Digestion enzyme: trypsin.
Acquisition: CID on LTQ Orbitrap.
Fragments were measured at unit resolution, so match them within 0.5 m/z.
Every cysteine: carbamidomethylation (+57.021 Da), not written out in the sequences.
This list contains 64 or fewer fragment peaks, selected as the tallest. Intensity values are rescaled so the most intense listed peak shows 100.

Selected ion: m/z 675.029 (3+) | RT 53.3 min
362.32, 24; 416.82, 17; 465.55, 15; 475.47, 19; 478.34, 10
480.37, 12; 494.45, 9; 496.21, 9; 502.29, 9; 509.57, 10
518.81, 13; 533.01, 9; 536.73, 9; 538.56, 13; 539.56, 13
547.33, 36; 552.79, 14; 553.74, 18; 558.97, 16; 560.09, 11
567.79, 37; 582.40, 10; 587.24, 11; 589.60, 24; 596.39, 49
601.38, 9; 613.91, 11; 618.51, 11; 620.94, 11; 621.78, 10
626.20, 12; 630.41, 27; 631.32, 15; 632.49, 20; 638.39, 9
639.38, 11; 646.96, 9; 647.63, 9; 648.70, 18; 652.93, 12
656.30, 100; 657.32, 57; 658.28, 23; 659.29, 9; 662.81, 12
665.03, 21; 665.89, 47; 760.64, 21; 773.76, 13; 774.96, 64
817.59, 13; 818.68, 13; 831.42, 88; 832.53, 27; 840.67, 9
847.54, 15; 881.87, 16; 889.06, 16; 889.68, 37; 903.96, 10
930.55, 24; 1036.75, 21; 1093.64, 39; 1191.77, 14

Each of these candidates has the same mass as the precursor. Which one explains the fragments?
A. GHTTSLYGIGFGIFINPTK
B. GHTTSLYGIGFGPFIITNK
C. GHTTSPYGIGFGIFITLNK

Choice B, GHTTSLYGIGFGPFIITNK. Matched b and y fragment ions: 17 for A, 21 for B and 4 for C.

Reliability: 99%
Assigned peaks: 362.32 = y3; 475.47 = y4; 889.68 = y8; 1036.75 = y9; 1093.64 = y10; 547.33 = y10^2+; 632.49 = y12^2+; 656.30 = y18^3+; 817.59 = b8; 930.55 = b9; 494.45 = b10^2+; 567.79 = b11^2+; 1191.77 = b12; 596.39 = b12^2+; 774.96 = b15^2+; 831.42 = b16^2+